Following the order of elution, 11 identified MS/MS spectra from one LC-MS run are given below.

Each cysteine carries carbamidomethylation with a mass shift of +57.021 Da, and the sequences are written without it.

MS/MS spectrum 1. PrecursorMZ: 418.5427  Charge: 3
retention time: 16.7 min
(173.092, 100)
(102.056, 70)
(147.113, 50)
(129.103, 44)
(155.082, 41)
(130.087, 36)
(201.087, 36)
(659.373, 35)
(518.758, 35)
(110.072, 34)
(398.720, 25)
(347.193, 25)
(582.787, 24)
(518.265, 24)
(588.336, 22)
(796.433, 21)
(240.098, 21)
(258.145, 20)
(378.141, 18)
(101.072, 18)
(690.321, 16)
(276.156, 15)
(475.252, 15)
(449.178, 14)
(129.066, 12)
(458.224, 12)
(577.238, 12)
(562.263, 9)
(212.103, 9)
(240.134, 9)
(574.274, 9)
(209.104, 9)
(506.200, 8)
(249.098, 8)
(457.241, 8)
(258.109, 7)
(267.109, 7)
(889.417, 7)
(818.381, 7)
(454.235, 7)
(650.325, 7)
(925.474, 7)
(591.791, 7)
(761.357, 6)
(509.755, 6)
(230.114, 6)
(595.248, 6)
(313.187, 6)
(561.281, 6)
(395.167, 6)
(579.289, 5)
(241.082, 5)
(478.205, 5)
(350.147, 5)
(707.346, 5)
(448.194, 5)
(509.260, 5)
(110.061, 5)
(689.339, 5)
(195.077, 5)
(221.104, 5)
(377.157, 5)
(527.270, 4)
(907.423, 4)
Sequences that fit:
- AEQEHALQAEK (0.99)
Annotated peaks: imm(Q) = 101.072, imm(E) = 102.056, imm(H) = 110.072, y1-18 = 129.103, y1-17 = 130.087, y1 = 147.113, a2 = 173.092, b2 = 201.087, internal HA = 209.104, internal EQ-28 = 230.114, internal EQ-18 = 240.098, internal EH-18 = 249.098, internal EQ = 258.109, y2-18 = 258.145, internal EH = 267.109, y2 = 276.156, internal ALQ = 313.187, y3 = 347.193, internal QEH-18 = 377.157, internal QEH = 395.167, y7^2+ = 398.720, y8-18^2+ = 454.235, y4-18 = 457.241, y4-17 = 458.224, y4 = 475.252, y9-18^2+ = 518.265, y9-17^2+ = 518.758, y9^2+ = 527.270, b5-18 = 577.238, y10-18^2+ = 582.787, y5 = 588.336, y10^2+ = 591.791, b5 = 595.248, y6 = 659.373, b7-18 = 761.357, y7 = 796.433, b8-18 = 889.417, b8 = 907.423, y8 = 925.474

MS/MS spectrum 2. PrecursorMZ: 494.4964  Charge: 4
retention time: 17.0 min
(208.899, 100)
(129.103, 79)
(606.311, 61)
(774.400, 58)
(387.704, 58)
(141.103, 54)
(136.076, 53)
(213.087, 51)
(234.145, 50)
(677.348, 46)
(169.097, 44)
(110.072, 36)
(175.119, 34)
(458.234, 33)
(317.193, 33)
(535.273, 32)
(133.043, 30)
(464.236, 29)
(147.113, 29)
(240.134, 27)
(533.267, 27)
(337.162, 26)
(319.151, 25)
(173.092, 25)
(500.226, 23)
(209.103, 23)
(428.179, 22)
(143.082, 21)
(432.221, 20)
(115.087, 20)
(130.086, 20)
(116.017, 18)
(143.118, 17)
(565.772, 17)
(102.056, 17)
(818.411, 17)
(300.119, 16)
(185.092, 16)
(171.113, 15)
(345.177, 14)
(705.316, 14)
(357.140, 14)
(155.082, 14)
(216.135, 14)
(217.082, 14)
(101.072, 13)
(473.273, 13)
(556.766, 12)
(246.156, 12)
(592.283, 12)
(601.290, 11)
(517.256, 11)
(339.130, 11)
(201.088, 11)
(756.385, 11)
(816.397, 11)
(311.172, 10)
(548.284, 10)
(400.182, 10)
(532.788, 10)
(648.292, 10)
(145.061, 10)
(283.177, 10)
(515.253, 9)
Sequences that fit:
- KKTDEATPDSGAPAAATESK (0.99)
Annotated peaks: imm(E) = 102.056, b2^2+ = 129.103, y1-17 = 130.086, y1 = 147.113, b3-17^2+ = 171.113, y3-18^2+ = 173.092, y2-18 = 216.135, y2 = 234.145, internal APA = 240.134, internal PDS = 300.119, internal APAA = 311.172, y3-18 = 345.177, internal PDSG = 357.140, b7^2+ = 387.704, internal PDSGA = 428.179, y4 = 464.236, b4 = 473.273, y5 = 535.273, b11-18^2+ = 556.766, b11^2+ = 565.772, b12-18^2+ = 592.283, b12^2+ = 601.290, y6 = 606.311, y7 = 677.348, b7 = 774.400

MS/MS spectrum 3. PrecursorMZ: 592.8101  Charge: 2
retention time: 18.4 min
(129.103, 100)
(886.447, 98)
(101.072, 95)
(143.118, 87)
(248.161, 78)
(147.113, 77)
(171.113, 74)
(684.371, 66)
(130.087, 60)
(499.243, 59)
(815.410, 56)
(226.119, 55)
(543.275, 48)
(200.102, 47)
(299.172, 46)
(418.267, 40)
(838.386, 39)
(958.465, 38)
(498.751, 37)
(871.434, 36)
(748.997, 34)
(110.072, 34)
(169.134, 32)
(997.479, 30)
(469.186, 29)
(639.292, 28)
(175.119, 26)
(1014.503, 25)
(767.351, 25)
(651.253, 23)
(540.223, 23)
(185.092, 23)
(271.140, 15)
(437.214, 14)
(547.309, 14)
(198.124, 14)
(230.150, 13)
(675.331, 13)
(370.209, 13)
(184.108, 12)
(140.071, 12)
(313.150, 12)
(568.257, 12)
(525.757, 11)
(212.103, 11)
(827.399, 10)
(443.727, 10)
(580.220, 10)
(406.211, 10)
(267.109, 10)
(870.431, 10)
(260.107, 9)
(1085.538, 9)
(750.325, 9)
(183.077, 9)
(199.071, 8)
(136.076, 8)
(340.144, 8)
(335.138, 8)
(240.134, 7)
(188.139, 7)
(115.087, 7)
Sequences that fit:
- VAQAMHEAVTK (0.99)
Annotated peaks: imm(Q) = 101.072, imm(H) = 110.072, y1-18 = 129.103, y1-17 = 130.087, a2 = 143.118, y1 = 147.113, b2 = 171.113, internal AQ = 200.102, y2-18 = 230.150, y2 = 248.161, internal HE = 267.109, internal AQA = 271.140, b3 = 299.172, internal AMH = 340.144, b4 = 370.209, y4 = 418.267, internal HEAV = 437.214, y8^2+ = 443.727, internal AMHE = 469.186, y9-18^2+ = 498.751, y9-17^2+ = 499.243, y10^2+ = 543.275, y5 = 547.309, y6 = 684.371, b7-17 = 750.325, b7 = 767.351, y7 = 815.410, b8 = 838.386, y8 = 886.447, y9-17 = 997.479, y9 = 1014.503, y10 = 1085.538

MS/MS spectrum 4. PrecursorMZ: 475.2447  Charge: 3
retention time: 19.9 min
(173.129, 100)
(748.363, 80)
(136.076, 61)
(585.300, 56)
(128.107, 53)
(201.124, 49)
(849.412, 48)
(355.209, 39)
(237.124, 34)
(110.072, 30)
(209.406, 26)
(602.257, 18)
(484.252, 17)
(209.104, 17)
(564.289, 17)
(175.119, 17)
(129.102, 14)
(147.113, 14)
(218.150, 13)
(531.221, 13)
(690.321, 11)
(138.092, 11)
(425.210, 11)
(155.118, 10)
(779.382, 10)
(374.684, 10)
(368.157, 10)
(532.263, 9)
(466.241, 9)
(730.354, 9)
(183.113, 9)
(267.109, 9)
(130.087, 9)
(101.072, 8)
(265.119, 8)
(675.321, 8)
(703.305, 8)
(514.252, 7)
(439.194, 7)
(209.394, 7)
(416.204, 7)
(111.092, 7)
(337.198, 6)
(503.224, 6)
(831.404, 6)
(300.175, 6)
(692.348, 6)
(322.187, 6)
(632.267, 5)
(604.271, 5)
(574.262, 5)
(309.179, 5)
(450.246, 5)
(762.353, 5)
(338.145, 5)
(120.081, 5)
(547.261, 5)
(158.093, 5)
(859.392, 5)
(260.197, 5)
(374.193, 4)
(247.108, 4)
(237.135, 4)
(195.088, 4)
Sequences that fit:
- VHHGTISQNQFR (0.99)
Annotated peaks: imm(Q) = 101.072, imm(H) = 110.072, imm(F) = 120.081, y1-17 = 158.093, y1 = 175.119, b2 = 237.135, y2 = 322.187, b3 = 374.193, y3 = 450.246, b5-18 = 514.252, b5 = 532.263, y4-17 = 547.261, y4 = 564.289, y10-18^2+ = 585.300, y5-17 = 675.321, y5 = 692.348, y6-17 = 762.353, y6 = 779.382

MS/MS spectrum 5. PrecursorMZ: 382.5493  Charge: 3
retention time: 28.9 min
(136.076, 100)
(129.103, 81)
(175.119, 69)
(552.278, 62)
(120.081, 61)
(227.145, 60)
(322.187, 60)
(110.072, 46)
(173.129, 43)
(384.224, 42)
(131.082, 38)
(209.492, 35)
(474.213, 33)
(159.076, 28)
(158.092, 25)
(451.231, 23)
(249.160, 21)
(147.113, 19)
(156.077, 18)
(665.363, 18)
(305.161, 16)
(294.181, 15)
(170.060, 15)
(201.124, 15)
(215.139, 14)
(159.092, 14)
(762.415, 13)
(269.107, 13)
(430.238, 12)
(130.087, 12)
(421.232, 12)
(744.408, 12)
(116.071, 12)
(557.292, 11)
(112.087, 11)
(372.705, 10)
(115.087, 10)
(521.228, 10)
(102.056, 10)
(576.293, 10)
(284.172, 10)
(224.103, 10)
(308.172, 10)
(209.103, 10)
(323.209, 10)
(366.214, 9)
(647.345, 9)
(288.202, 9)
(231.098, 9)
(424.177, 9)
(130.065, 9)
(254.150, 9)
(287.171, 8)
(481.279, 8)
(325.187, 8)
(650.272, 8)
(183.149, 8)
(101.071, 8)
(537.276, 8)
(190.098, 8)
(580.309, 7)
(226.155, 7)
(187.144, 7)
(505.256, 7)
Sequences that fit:
- SAKPPLTEFR (0.99)
Annotated peaks: imm(E) = 102.056, imm(R-17) = 112.087, imm(F) = 120.081, a2 = 131.082, y1-17 = 158.092, b2 = 159.076, y1 = 175.119, internal LT-28 = 187.144, internal LT = 215.139, internal KP = 226.155, internal TE = 231.098, b3 = 287.171, y2-17 = 305.161, y2 = 322.187, internal KPP = 323.209, b4-18 = 366.214, y6-18^2+ = 372.705, b4 = 384.224, y7-18^2+ = 421.232, y7^2+ = 430.238, y3 = 451.231, b5 = 481.279, y4 = 552.278, y5 = 665.363, y6-18 = 744.408, y6 = 762.415

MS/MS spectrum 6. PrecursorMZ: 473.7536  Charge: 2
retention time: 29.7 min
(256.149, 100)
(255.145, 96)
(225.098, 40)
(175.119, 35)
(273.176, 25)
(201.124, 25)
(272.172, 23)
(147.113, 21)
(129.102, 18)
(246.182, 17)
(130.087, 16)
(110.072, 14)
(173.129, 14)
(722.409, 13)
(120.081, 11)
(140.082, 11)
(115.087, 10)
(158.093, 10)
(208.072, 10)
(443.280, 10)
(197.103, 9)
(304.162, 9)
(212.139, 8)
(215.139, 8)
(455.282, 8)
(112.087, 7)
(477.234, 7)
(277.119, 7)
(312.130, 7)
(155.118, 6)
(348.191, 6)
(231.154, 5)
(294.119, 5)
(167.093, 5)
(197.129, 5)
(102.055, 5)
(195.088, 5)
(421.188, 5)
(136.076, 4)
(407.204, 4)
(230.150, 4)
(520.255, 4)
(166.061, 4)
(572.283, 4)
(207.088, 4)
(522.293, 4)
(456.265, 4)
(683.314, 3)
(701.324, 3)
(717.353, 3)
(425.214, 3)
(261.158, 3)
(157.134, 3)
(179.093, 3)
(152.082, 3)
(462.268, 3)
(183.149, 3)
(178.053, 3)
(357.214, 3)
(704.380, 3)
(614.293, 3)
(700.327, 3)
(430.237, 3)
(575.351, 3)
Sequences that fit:
- SHSLFEVK (0.99)
Annotated peaks: imm(E) = 102.055, imm(H) = 110.072, imm(F) = 120.081, y1-18 = 129.102, y1-17 = 130.087, y1 = 147.113, a2 = 197.103, b2-18 = 207.088, b2 = 225.098, y2 = 246.182, b3-18 = 294.119, b3 = 312.130, internal SLF = 348.191, y3-18 = 357.214, b4-18 = 407.204, b4 = 425.214, y7^2+ = 430.237, internal SLFE = 477.234, y4 = 522.293, b5 = 572.283, b6-18 = 683.314, b6 = 701.324, y6 = 722.409

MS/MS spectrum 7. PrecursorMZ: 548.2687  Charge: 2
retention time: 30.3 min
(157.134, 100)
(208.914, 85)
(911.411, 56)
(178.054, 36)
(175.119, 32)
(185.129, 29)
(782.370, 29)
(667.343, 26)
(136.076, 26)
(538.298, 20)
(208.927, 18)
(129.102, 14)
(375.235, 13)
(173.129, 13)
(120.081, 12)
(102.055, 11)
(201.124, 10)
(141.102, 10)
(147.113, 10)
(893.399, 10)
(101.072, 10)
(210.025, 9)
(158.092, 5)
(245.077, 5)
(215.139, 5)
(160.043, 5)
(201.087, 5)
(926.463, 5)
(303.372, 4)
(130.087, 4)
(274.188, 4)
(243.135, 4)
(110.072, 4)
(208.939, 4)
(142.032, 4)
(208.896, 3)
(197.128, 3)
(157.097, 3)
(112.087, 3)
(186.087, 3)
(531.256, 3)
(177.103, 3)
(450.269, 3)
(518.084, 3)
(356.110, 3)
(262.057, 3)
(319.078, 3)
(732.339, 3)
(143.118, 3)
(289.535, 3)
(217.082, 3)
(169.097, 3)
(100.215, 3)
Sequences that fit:
- ALEDEYTVR (0.99)
Annotated peaks: imm(E) = 102.055, imm(R-17) = 112.087, imm(Y) = 136.076, a2 = 157.134, y1-17 = 158.092, internal TV-28 = 173.129, y1 = 175.119, b2 = 185.129, internal TV = 201.124, internal LE-28 = 215.139, internal ED-28 = 217.082, internal LE = 243.135, internal ED = 245.077, y2 = 274.188, y3 = 375.235, y4 = 538.298, y5 = 667.343, y6 = 782.370, y7-18 = 893.399, y7 = 911.411

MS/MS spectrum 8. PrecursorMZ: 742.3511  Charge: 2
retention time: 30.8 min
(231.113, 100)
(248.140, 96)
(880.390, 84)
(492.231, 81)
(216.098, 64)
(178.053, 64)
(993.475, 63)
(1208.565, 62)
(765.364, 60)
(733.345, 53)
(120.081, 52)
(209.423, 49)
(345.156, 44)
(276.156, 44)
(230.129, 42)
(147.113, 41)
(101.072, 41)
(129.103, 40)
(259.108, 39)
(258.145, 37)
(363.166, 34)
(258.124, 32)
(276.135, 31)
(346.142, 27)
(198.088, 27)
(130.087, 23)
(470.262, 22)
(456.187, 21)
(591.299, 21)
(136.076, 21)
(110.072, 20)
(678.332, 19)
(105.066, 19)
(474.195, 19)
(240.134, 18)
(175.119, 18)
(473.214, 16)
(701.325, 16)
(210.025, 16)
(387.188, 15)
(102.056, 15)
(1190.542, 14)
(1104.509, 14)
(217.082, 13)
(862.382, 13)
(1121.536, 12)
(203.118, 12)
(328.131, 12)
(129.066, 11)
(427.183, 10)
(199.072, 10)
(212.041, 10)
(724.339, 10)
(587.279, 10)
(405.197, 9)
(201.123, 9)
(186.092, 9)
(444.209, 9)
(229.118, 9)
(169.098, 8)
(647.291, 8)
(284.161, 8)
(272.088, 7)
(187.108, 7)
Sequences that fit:
- QFSQLDSSVSEEK (0.99)
Annotated peaks: a1 = 101.072, imm(E) = 102.056, imm(F) = 120.081, y1-18 = 129.103, y1-17 = 130.087, y1 = 147.113, internal SV-18 = 169.098, internal SV = 187.108, internal SQ-18 = 198.088, internal SE-18 = 199.072, internal LD-28 = 201.123, internal SQ = 216.098, internal SE = 217.082, internal LD = 229.118, a2 = 248.140, b2-18 = 258.124, y2-18 = 258.145, b2-17 = 259.108, b2 = 276.135, y2 = 276.156, b3-18 = 345.156, b3-17 = 346.142, b3 = 363.166, y3-18 = 387.188, y3 = 405.197, internal SQLD = 444.209, b4-18 = 473.214, b4-17 = 474.195, y4 = 492.231, b5-17 = 587.279, y5 = 591.299, y6 = 678.332, b6-18 = 701.325, precursor-18^2+ = 733.345, y7 = 765.364, y8-18 = 862.382, y8 = 880.390, y9 = 993.475, y10-17 = 1104.509, y10 = 1121.536, b11-18 = 1190.542

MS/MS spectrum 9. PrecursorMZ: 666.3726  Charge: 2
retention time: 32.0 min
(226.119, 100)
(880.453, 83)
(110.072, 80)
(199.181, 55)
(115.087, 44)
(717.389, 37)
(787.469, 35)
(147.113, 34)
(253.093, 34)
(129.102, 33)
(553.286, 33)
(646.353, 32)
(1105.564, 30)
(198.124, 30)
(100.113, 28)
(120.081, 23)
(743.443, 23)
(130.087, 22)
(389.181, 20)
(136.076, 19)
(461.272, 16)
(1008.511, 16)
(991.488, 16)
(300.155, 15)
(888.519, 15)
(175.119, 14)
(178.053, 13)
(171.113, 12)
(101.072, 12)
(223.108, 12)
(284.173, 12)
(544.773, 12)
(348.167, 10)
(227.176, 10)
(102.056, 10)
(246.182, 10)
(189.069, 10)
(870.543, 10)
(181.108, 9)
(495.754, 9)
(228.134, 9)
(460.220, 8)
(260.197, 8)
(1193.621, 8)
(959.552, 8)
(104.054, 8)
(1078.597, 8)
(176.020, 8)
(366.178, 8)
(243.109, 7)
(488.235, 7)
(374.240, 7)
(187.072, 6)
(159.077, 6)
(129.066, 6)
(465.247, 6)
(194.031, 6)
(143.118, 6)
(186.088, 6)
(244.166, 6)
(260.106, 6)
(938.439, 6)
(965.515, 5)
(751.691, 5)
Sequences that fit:
- LIPQYAGQSNLK (0.99)
Annotated peaks: imm(Q) = 101.072, y1-18 = 129.102, y1-17 = 130.087, imm(Y) = 136.076, y1 = 147.113, a2 = 199.181, b2 = 227.176, y2 = 260.197, y3 = 374.240, internal PQY = 389.181, internal PQYA = 460.220, y4 = 461.272, y9-18^2+ = 495.754, y10-17^2+ = 544.773, y10^2+ = 553.286, y6 = 646.353, y7 = 717.389, y8 = 880.453, y9-17 = 991.488, y9 = 1008.511, y10 = 1105.564

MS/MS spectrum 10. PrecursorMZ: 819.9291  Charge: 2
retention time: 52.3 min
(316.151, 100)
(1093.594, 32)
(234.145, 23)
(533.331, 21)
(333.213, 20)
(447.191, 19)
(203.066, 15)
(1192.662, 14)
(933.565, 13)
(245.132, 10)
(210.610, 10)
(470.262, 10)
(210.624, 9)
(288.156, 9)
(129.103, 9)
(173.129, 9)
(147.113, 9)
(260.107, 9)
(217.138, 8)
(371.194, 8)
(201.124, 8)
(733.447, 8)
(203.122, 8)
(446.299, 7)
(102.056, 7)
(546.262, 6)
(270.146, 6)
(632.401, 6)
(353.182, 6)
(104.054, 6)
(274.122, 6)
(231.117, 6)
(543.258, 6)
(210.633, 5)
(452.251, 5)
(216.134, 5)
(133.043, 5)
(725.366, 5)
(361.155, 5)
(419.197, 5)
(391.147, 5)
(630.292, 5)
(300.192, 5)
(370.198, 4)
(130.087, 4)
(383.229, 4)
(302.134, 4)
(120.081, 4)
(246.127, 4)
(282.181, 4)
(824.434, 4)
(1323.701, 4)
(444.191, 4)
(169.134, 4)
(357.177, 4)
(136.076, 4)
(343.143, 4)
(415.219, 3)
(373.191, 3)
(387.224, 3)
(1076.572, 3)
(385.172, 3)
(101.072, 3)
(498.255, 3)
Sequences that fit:
- SDLMVCLSTVSIVSK (0.99)
Annotated peaks: imm(M) = 104.054, y1-18 = 129.103, y1-17 = 130.087, imm(C(cam)) = 133.043, y1 = 147.113, internal LS-28 = 173.129, internal LS = 201.124, b2 = 203.066, internal MV-28 = 203.122, y2-18 = 216.134, internal LM-28 = 217.138, internal MV = 231.117, y2 = 234.145, internal LM = 245.132, internal CL-28 = 246.127, internal VC = 260.107, internal CL = 274.122, internal VSI-18 = 282.181, a3 = 288.156, internal VSI = 300.192, b3 = 316.151, y3 = 333.213, internal CLS-18 = 343.143, internal CLS = 361.155, internal VCL = 373.191, internal SIVS = 387.224, internal MVC = 391.147, a4 = 419.197, y4 = 446.299, b4 = 447.191, y5 = 533.331, b5 = 546.262, y6 = 632.401, y7 = 733.447, y9 = 933.565, y10-17 = 1076.572, y10 = 1093.594, y11 = 1192.662, y12 = 1323.701

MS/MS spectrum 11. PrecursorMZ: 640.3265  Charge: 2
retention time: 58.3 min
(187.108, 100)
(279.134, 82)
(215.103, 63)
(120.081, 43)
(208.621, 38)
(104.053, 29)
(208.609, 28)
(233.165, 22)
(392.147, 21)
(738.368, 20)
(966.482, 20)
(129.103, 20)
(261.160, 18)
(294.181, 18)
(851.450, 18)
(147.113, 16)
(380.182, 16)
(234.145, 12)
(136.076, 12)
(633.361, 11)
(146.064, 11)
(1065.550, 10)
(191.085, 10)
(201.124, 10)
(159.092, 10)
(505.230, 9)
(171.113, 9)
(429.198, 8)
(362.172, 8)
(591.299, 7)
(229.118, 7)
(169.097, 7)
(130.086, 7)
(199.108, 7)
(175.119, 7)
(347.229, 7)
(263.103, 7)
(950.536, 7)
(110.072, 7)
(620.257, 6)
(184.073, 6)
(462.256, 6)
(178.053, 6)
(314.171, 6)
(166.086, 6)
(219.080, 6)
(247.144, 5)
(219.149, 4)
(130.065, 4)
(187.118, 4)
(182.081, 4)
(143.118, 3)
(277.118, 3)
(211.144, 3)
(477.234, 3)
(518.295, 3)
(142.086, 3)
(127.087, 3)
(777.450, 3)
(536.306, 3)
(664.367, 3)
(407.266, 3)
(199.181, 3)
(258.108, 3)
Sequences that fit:
- DVVDIFEDISK (0.99)
Annotated peaks: imm(F) = 120.081, y1-18 = 129.103, y1-17 = 130.086, y1 = 147.113, a2 = 187.108, b2 = 215.103, y2 = 234.145, b3 = 314.171, y3 = 347.229, internal FED = 392.147, b4 = 429.198, y4 = 462.256, internal DIFE = 505.230, y5 = 591.299, y6 = 738.368, y7 = 851.450, y8 = 966.482, y9 = 1065.550

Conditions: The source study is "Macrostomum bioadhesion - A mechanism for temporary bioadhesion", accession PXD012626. Origin (species): Macrostomum lignano. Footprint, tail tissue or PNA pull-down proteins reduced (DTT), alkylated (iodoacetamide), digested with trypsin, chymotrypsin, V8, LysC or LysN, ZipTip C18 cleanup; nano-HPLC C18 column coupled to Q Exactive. Proteins were proteolysed with trypsin. For these measurements the instrument was Q Exactive and fragmentation was done by HCD.